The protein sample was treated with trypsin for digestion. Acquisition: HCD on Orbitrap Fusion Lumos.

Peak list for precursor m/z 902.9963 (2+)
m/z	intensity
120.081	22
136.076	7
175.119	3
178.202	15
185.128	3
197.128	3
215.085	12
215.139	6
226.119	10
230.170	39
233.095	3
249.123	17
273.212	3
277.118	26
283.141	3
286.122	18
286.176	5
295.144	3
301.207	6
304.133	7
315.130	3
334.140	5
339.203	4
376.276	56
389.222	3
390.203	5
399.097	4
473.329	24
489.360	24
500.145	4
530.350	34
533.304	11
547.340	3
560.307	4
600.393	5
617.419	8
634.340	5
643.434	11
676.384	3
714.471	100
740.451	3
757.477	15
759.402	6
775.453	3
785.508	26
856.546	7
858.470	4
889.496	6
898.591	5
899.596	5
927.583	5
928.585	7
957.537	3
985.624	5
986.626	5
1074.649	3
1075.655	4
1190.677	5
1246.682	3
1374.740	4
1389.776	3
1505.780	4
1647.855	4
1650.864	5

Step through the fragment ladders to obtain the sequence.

With a charge of 2+, the precursor at m/z 902.9963 amounts to 1803.978 Da as a neutral molecule.

y ladder (C-terminus first), start = water + proton (19.018):
y1 376.276: +357.258 = K(+229.16)
y2 473.329: +97.053 = P
y3 530.350: +57.021 = G
y4 643.434: +113.084 = L/I
y5 757.477: +114.043 = N
y6 856.546: +99.069 = V
y7 927.583: +71.037 = A
y8 1074.649: +147.066 = F
Step from the final y ion to the whole peptide (MH+): 730.34 = a gap that this step does not resolve

The b series goes from the N-terminus, and its starting value is a proton (1.007):
b2 233.095: +232.088 = a gap (could be M + T, in either order)
b3 304.133: +71.038 = A

From b 304.133, y 1074.649 and the neutral mass: 427.21 = a gap that this step does not resolve

So far the sequence reads {232.088}A{427.21}FAVNLGPK[TMT6plex], with masses in place of the unread parts. Leu and Ile weigh the same, so both are written L.

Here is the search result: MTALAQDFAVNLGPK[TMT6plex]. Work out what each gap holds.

MT weighs 232.088, for the gap of 232.088.
LAQD weighs 427.207, for the gap of 427.21.
Peptide mass: 1803.976 Da (calculated).

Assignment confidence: 99%
Peaks accounted for: 376.28 y1 +K[TMT6plex], 473.33 y2 +P, 530.35 y3 +G, 643.43 y4 +L, 757.48 y5 +N, 856.55 y6 +V, 927.58 y7 +A, 1074.65 y8 +F, 233.10 b2 +MT, 304.13 b3 +A, 740.45 y5-NH3, 215.09 b2-H2O, 286.12 b3-H2O, 286.18 int TAL, 315.13 int AQD, 334.14 int DFA, 120.08 Imm-F, 230.17 cleaved tag